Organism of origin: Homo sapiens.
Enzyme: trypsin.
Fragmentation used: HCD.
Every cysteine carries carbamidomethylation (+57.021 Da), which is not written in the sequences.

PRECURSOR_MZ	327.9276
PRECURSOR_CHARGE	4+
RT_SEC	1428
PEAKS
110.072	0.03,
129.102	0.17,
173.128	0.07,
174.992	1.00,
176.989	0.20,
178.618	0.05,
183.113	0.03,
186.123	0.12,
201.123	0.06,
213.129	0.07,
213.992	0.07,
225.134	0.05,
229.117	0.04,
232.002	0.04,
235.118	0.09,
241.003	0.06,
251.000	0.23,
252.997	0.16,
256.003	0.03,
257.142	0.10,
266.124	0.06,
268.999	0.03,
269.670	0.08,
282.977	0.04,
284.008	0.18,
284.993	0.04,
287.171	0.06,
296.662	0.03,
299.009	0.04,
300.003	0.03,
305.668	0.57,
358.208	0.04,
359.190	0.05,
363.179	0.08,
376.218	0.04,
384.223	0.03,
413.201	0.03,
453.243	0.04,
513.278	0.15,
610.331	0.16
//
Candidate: GKTPSLDPHQTK, 99%
Modified residues: none | Formula: C56H93N17O19 | Calculated mass: 1307.6834 Da | Share of listed intensity explained: 38% | Residues whose order the peaks leave open: G1-K2, S5-L6, Q10-K12
Explained peaks: 305.67 y5^2 | 129.10 y1-18 | 610.33 y5 | 513.28 y4 | 186.12 b2 | 257.14 y4^2 | 363.18 y6^2 | 287.17 b3 | 359.19 y3-17 | 358.21 y3-18 | 376.22 y3 | 453.24 b5-18 | 296.66 y5-18^2 | 110.07 H immonium | 384.22 b4 | 413.20 int. PSLD